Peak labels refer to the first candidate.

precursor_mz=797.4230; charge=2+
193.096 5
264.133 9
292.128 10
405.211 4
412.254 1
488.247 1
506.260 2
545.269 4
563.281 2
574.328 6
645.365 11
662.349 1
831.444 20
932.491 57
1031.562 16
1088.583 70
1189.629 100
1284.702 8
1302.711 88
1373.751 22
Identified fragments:
574.328  y6
645.365  y7 +A
831.444  y8 +W
932.491  y9 +T
1031.562  y10 +V
1088.583  y11 +G
1189.629  y12 +T
1302.711  y13 +L
1373.751  y14 +A
292.128  b2 +(cam)-YA
405.211  b3 +L
506.260  b4 +T
563.281  b5 +G
662.349  b6 +V
1284.702  y13-H2O
488.247  b4-H2O
545.269  b5-H2O
193.096  a1
264.133  a2
Possible peptides:
* (cam)-YALTGVTWAAGALSR (80%)
Neutral mass: 1592.831 Da

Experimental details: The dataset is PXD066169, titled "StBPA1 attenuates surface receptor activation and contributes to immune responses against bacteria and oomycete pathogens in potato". Taxon: Solanum tuberosum. Proteolysis: trypsin. The experiment used Q Exactive as its mass spectrometer.